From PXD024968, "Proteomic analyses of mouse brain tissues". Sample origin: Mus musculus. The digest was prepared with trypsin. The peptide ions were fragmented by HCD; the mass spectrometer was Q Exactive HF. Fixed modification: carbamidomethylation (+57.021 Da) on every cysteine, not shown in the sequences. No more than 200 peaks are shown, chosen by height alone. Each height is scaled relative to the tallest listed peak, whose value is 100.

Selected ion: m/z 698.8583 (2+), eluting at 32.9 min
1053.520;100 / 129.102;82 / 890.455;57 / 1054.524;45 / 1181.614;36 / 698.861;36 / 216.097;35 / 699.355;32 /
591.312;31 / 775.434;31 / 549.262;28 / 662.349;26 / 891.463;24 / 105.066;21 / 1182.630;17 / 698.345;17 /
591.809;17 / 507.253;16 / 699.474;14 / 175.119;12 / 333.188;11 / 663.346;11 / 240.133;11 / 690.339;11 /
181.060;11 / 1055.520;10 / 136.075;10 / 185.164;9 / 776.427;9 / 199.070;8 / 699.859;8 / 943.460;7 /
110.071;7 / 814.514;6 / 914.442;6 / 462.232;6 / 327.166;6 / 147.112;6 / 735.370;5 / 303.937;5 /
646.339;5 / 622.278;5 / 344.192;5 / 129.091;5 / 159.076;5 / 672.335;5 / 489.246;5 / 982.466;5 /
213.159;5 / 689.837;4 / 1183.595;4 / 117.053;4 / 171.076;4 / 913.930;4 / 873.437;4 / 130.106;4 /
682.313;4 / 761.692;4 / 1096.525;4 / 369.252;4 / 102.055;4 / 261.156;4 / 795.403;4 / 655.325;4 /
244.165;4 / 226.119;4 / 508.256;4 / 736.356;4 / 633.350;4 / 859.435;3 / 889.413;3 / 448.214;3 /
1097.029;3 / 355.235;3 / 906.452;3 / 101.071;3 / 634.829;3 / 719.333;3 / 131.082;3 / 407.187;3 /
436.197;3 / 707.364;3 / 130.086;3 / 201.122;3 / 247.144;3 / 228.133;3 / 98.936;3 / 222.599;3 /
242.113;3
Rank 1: SQKYDLLSEGTR
Confidence in the match: 0.99
Elemental formula: C59H97N17O22; Theoretical neutral mass: 1395.6994 Da; Precursor error: +1.9 ppm; Intensity explained: 59%; Protein: Obscurin (Obscn, A2AAJ9); Protein's organism: Mus musculus; Observed mass: 1395.702 Da; Order not fixed by the main ion series: S1-Q2, G10-T11
Labelled peaks: 101.071 is imm. Q, 102.055 is imm. E, 131.082 is internal GT-CO, 136.075 is imm. Y, 159.076 is internal GT, 175.119 is y1+, 199.070 is b2-NH3+, 201.122 is internal LS, 216.097 is b2+, 327.166 is b3-NH3+, 333.188 is y3+, 344.192 is b3+, 462.232 is y4+, 489.246 is b4-H2O+, 507.253 is b4+, 508.256 is b4+ iso1, 549.262 is y5+, 591.312 is y10++, 591.809 is y10++ iso1, 622.278 is b5+, 646.339 is y11-H2O++, 662.349 is y6+, 690.339 is parent-NH3++, 698.861 is parent++, 735.370 is b6+, 775.434 is y7+, 873.437 is y8-NH3+, 890.455 is y8+, 891.463 is y8+ iso1, 1053.520 is y9+, 1054.524 is y9+ iso1, 1055.520 is y9+ iso2, 1181.614 is y10+